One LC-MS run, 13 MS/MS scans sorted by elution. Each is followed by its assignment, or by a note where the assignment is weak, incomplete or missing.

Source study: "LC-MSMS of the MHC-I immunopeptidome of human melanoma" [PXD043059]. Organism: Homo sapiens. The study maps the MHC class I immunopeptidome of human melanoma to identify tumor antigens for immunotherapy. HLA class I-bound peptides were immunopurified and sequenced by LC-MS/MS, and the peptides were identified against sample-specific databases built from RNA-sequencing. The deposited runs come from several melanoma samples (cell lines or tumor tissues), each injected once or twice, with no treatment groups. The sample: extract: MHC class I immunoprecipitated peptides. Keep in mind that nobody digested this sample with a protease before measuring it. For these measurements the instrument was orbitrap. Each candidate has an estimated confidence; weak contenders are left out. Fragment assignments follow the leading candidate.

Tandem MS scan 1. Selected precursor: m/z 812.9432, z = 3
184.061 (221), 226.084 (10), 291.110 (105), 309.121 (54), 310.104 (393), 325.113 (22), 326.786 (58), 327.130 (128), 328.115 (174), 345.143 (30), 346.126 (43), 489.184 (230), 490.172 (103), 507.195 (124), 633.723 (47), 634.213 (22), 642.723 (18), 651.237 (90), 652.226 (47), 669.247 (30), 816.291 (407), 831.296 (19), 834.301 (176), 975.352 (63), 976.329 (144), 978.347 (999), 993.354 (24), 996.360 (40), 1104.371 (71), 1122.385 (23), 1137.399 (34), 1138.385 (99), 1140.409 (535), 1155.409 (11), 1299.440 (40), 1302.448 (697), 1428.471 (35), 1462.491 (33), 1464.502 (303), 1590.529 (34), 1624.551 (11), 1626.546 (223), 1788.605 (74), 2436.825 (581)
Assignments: nothing assigned
Candidate: none found

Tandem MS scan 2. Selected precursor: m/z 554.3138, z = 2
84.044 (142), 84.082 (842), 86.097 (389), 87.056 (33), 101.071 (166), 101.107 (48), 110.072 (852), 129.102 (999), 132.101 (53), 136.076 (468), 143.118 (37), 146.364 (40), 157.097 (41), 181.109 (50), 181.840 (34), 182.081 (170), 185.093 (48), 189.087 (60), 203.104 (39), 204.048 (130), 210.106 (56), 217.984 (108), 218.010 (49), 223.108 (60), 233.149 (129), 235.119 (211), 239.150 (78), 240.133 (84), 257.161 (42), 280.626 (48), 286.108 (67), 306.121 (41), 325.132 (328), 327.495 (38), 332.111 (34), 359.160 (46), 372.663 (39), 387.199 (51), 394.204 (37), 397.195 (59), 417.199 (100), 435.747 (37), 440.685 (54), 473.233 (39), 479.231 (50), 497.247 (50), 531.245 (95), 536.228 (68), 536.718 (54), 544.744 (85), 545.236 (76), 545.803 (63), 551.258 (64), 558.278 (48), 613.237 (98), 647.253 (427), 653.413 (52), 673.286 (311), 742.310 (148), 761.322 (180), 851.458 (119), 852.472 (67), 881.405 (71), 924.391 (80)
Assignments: nothing assigned
Candidate: none found

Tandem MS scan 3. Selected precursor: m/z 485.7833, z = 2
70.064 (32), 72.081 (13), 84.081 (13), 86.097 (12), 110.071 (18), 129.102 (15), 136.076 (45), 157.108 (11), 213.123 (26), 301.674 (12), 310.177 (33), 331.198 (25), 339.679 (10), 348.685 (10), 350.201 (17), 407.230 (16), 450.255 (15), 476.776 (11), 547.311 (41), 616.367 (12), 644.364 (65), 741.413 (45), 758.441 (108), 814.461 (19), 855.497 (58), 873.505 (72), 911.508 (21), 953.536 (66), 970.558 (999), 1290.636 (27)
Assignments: P immonium = 70.064, y2 = 213.123, y3 = 310.177, b6^2+ = 331.198, y4 = 407.230, b4-17 = 450.255, parent-18^2+ = 476.776, b5-17 = 547.311, b6-17 = 644.364, b7-17 = 741.413, b7 = 758.441, y8 = 814.461, b8 = 855.497, parent = 970.558
Candidate: RPRGPPPPP - 80% or RRGPPPPPP - 15%

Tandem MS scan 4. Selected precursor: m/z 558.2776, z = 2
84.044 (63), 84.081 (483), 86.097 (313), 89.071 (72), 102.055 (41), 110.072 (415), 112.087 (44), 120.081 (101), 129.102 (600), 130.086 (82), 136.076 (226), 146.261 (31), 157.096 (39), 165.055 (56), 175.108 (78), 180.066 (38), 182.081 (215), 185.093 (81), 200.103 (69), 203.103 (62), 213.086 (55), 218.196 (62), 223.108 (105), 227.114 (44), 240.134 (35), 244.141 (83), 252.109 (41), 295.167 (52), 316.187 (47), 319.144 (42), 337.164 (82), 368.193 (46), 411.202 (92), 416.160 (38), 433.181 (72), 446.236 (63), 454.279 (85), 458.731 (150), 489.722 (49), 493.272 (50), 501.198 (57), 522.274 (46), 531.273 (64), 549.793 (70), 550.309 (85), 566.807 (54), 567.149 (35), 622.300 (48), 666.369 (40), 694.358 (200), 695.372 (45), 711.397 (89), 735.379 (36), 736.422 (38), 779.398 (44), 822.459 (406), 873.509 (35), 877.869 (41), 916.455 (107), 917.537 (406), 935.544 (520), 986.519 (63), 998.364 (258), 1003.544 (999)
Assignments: Q-17 immonium = 84.044, K-17 immonium = 84.081, L/I immonium = 86.097, H immonium = 110.072, Y immonium = 136.076, y1 = 182.081, b2 = 200.103, y2 = 295.167, b3 = 337.164, b8^2+ = 411.202, y8^2+ = 458.731, b5 = 522.274, y7 = 779.398, y8 = 916.455
Candidate: AQHGKSPDLY - 75% or none of these - 25%

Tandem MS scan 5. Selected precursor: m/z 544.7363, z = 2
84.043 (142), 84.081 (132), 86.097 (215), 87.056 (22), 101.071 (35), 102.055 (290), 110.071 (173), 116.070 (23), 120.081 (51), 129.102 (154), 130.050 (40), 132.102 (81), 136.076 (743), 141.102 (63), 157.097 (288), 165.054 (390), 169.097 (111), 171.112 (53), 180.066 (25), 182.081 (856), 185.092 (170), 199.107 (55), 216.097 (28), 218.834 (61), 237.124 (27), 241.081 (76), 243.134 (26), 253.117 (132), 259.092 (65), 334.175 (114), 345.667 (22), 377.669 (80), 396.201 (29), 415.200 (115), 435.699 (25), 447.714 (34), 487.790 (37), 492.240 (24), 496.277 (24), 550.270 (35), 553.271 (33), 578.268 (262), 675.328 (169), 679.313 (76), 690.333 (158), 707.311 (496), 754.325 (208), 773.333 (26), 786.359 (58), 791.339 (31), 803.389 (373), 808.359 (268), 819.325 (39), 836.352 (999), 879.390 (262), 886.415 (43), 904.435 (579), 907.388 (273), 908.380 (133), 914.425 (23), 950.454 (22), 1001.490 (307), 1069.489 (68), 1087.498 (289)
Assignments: E-18 immonium = 84.043, N immonium = 87.056, E immonium = 102.055, Y immonium = 136.076, y1 = 182.081, y2 = 253.117, b4 = 415.200, a5 = 550.270, b5 = 578.268, a6 = 679.313, b6 = 707.311, a7 = 808.359, b7-17 = 819.325, b7 = 836.352, a8 = 879.390, b8 = 907.388
Candidate: RSNGYEEAY - 90%
Calculated mass: 1087.4571 Da
Precursor error: +0.9 ppm
Share of listed intensity explained: 49%
Bonds covered: 5 of 8
Source protein: Platelet-activating factor acetylhydrolase IB subunit beta (PAFAH1B1, P43034)
Protein's organism: Homo sapiens

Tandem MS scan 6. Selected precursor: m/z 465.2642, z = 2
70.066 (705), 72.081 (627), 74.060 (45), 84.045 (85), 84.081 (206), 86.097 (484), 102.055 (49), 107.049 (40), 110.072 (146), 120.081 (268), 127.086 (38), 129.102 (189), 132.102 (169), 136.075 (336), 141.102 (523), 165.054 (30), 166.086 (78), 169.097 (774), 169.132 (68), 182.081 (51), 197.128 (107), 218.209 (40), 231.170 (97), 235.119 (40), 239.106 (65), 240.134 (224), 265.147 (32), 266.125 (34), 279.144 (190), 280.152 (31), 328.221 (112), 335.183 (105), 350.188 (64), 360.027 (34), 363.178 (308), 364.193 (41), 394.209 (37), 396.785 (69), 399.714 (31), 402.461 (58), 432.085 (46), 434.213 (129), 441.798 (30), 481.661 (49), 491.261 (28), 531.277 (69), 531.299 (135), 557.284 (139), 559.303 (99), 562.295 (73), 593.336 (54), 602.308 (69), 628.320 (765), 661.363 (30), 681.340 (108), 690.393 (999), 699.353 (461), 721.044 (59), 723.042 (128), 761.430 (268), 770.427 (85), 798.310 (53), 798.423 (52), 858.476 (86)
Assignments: P immonium = 70.066, L/I immonium = 86.097, H immonium = 110.072, y1 = 132.102, a2 = 141.102, b2 = 169.097, internal AHG = 266.125, internal GPAH = 363.178, b5 = 394.209, b9^2+ = 399.714, y8 = 761.430, a9 = 770.427, b9 = 798.423, y9 = 858.476
Candidate: APGPAHGPLL - 50% or none of these - 50%

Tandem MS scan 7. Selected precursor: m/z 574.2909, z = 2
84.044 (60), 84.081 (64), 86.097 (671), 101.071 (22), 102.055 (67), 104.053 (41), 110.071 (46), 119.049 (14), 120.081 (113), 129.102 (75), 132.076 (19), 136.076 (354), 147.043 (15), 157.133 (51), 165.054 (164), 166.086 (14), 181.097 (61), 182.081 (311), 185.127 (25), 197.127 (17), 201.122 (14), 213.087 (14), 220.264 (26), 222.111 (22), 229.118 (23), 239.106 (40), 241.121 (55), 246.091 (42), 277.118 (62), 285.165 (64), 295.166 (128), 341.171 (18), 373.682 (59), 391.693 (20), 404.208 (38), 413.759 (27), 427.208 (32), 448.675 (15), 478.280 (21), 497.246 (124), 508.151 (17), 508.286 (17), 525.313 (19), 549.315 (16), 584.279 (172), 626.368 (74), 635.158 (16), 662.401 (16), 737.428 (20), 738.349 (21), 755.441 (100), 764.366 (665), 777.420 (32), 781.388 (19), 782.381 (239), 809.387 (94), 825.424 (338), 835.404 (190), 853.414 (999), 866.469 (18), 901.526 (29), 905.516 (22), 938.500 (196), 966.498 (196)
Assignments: Q-17 immonium = 84.044, L/I immonium = 86.097, Q immonium = 101.071, Y immonium = 136.076, internal AL-28 = 157.133, y1 = 182.081, internal AL = 185.127, internal PD = 213.087, b2 = 285.165, y2 = 295.166, b6^2+ = 341.171, b7^2+ = 391.693, b8^2+ = 427.208, b4 = 497.246, b5 = 584.279, b7-18 = 764.366, b7 = 782.381, a8 = 825.424, b8-18 = 835.404, b8 = 853.414, a9 = 938.500, b9 = 966.498
Candidate: RQPDSPTALY - 98%
Calculated mass: 1146.5669 Da
Precursor error: +0.3 ppm
Share of listed intensity explained: 74%
Bonds covered: 7 of 9
Source protein: Myb-binding protein 1A (MYBBP1A, Q9BQG0)
Protein's organism: Homo sapiens

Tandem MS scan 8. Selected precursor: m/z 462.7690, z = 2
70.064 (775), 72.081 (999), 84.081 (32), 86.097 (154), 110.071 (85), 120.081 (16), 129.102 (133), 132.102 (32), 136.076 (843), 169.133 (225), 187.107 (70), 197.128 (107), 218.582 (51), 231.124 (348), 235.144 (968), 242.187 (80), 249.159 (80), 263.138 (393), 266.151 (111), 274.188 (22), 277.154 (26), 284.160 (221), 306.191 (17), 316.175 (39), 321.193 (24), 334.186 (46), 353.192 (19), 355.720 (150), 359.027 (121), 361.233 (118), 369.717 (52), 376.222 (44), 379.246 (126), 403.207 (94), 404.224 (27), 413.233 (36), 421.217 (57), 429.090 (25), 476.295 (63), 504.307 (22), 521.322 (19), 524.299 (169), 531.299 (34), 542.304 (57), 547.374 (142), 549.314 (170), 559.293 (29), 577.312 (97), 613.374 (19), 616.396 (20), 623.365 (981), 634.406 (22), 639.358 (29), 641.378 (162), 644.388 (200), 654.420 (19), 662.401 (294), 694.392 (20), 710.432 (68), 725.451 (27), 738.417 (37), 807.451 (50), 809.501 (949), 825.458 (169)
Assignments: P immonium = 70.064, V immonium = 72.081, K-17 immonium = 84.081, L/I immonium = 86.097, H immonium = 110.071, y1 = 132.102, a2 = 169.133, b2 = 197.128, internal KL = 242.187, y2 = 263.138, b3-18 = 266.151, b3 = 284.160, y5^2+ = 321.193, internal SHK = 353.192, y3 = 376.222, internal HKL = 379.246, b4-18 = 403.207, y7-18^2+ = 404.224, y7^2+ = 413.233, b4 = 421.217, a5 = 521.322, b5-18 = 531.299, b5 = 549.314, a6 = 634.406, y5 = 641.378, b6-18 = 644.388, b6 = 662.401, y7-18 = 807.451, y7 = 825.458
Candidate: VPSHKLML - 95%
Calculated mass: 923.5263 Da
Precursor error: -3.0 ppm
Share of listed intensity explained: 45%
Bonds covered: 7 of 7
Source protein: TATA box-binding protein-associated factor RNA polymerase I subunit A (TAF1A, Q15573)
Protein's organism: Homo sapiens

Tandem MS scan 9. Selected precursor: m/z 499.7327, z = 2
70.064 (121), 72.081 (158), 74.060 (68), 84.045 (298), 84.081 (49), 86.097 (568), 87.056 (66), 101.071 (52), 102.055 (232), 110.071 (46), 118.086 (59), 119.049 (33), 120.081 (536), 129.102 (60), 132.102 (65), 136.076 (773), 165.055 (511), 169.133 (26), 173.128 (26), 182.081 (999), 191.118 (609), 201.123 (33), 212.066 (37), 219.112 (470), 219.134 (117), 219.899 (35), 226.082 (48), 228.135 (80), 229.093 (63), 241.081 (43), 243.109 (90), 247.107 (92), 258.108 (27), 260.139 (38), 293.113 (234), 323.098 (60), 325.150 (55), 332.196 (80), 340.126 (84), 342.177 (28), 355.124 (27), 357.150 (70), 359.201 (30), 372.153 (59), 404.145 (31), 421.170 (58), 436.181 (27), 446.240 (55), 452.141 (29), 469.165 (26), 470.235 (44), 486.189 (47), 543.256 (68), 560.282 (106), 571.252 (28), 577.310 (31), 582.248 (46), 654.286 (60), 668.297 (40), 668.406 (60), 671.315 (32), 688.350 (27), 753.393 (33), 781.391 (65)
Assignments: E-18 immonium = 84.045, L/I immonium = 86.097, N immonium = 87.056, Q immonium = 101.071, E immonium = 102.055, F immonium = 120.081, Y immonium = 136.076, y1 = 182.081, a2 = 191.118, b2 = 219.112, internal LN = 228.135, internal NN = 229.093, internal NQ = 243.109, internal QE = 258.108, y2-18 = 293.113, b3 = 332.196, internal LNN = 342.177, internal NNQ = 357.150, internal NQE = 372.153, y3-18 = 421.170, b4 = 446.240, internal LNNQ = 470.235, b5-17 = 543.256, b5 = 560.282, b6-17 = 671.315
Candidate: AFLNNQEY - 95%
Calculated mass: 997.4505 Da
Precursor error: +0.3 ppm
Share of listed intensity explained: 70%
Bonds covered: 5 of 7
Source protein: Spectrin beta chain, non-erythrocytic 1 (SPTBN1, Q01082)
Protein's organism: Homo sapiens

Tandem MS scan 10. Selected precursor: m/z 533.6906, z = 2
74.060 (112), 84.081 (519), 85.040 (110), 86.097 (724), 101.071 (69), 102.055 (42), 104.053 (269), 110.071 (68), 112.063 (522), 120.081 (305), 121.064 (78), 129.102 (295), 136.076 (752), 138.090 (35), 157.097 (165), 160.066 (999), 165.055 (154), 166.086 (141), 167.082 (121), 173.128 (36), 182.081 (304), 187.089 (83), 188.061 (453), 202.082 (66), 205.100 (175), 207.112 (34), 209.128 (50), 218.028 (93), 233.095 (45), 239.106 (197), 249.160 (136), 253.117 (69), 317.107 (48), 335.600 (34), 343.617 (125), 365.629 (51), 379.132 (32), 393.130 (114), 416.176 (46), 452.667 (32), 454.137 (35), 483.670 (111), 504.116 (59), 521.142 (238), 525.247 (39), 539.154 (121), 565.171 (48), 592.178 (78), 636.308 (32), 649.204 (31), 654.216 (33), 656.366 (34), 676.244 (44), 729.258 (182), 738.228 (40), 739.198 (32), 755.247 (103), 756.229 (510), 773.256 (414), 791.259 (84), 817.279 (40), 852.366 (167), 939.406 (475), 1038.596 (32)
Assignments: nothing assigned
Candidate: no confident match

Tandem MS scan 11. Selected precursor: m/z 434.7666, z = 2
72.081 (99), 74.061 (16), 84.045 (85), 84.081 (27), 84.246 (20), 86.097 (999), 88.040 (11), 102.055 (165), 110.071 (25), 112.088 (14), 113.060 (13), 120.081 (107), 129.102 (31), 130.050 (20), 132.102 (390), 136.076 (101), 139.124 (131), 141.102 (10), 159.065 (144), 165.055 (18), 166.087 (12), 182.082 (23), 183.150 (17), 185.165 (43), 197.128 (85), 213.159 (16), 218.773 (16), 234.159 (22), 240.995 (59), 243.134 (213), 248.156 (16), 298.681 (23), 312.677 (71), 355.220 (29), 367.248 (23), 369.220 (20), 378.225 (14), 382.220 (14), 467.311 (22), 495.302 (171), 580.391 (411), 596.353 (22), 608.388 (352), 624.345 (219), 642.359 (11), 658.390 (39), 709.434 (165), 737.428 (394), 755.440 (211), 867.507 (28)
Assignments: E-18 immonium = 84.045, L/I immonium = 86.097, E immonium = 102.055, R-17 immonium = 112.088, y1 = 132.102, a2 = 183.150, y2-18 = 243.134, b5^2+ = 248.156, b3 = 367.248, b7^2+ = 369.220, y7^2+ = 378.225, internal PRAG = 382.220, a5 = 467.311, b5 = 495.302, a6 = 580.391, b6 = 608.388, internal PRAGLE = 624.345, y6 = 658.390, a7 = 709.434, b7 = 737.428, y7 = 755.440
Candidate: LPRAGLEL - 90%
Calculated mass: 867.5178 Da
Precursor error: +1.0 ppm
Share of listed intensity explained: 76%
Bonds covered: 6 of 7
Source protein: Protein phosphatase Slingshot homolog 2 (SSH2, Q76I76)
Protein's organism: Homo sapiens

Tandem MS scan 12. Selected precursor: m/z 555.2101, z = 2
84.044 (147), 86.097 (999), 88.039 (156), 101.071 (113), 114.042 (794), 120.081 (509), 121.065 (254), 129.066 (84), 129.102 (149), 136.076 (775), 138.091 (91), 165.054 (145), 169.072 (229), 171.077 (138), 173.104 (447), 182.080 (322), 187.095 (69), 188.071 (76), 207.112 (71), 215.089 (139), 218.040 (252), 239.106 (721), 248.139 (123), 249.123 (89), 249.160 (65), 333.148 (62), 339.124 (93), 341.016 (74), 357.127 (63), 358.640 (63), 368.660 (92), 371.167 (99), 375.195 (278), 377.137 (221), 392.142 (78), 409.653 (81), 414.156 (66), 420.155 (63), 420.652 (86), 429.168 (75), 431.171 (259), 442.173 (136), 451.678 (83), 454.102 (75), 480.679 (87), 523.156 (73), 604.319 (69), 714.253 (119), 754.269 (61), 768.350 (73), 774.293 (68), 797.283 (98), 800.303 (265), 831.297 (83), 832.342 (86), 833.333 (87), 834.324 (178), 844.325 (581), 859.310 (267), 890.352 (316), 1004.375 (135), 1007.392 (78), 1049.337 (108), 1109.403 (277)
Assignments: nothing assigned
Candidate: unassigned

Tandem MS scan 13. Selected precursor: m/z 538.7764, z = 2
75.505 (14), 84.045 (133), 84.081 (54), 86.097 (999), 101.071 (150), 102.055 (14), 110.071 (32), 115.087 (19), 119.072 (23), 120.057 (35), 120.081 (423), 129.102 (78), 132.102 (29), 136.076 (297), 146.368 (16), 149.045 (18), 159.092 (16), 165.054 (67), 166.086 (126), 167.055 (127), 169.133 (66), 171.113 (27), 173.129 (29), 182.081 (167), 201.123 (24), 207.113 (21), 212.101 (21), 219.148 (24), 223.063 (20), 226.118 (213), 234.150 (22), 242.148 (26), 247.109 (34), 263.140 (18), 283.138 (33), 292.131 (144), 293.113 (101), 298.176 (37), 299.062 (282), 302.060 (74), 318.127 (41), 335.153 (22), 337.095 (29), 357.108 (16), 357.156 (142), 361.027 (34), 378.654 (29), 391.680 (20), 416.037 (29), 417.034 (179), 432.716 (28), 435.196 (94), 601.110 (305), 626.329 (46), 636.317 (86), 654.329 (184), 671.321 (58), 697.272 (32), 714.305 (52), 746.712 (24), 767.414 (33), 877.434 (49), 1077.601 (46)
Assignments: Q-17 immonium = 84.045, L/I immonium = 86.097, Q immonium = 101.071, Y immonium = 136.076, y1 = 182.081, b2 = 226.118, y2-18 = 292.131, y2-17 = 293.113, internal PSL = 298.176, b3 = 357.156, a6 = 626.329, b6-18 = 636.317, b6 = 654.329, b7 = 767.414
Candidate: PQMPSLLQY - 85% or none of these - 15%
Calculated mass: 1075.5372 Da
Precursor error: +1.0 ppm
Share of listed intensity explained: 49%
Bonds covered: 5 of 8
Source protein: General transcription factor IIH subunit 3 (GTF2H3, Q13889)
Protein's organism: Homo sapiens